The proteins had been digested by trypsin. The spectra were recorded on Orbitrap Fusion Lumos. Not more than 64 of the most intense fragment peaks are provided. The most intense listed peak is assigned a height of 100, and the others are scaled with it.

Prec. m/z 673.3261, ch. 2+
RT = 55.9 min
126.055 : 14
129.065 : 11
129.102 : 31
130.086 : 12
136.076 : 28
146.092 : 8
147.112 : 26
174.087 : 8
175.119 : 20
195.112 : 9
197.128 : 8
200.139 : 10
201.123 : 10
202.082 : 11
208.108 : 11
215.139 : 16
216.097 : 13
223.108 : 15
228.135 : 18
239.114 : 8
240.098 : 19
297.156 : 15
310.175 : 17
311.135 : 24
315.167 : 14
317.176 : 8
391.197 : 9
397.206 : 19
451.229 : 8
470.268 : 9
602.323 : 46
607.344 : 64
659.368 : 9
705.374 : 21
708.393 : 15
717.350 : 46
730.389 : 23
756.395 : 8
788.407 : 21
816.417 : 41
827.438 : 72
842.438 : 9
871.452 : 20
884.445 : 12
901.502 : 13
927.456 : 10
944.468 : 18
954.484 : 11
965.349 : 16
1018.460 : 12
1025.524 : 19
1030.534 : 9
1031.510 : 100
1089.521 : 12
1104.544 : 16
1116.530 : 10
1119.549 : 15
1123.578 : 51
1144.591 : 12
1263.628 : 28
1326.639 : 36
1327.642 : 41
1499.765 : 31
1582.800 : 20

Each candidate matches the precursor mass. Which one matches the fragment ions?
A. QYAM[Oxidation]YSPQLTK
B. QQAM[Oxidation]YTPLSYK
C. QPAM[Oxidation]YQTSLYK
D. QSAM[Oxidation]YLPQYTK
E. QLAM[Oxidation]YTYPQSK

B, namely QQAM[Oxidation]YTPLSYK. Count of matched b and y ions: 1 for A, 7 for B, 3 for C, 2 for D and 1 for E.

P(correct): 99%
Fragment matches: 129.10: y1-18, 130.09: y1-17, 136.08: Imm-Y, 147.11: y1, 239.11: b2-18, 240.10: b2-17, 310.18: y2, 311.14: b3-17, 397.21: y3, 607.34: y5, 708.39: y6, 871.45: y7, 954.48: y8-64, 1018.46: b9-18, 1025.52: y9-64, 1089.52: y9
Probably mixed in: NSLSQVDGLQER, 2+, precursor 673.34. Ions: 175.12: y1, 202.08: b2, 315.17: b3, 602.32: y5, 717.35: y6, 816.42: y7, 1031.51: y9, 1144.59: y10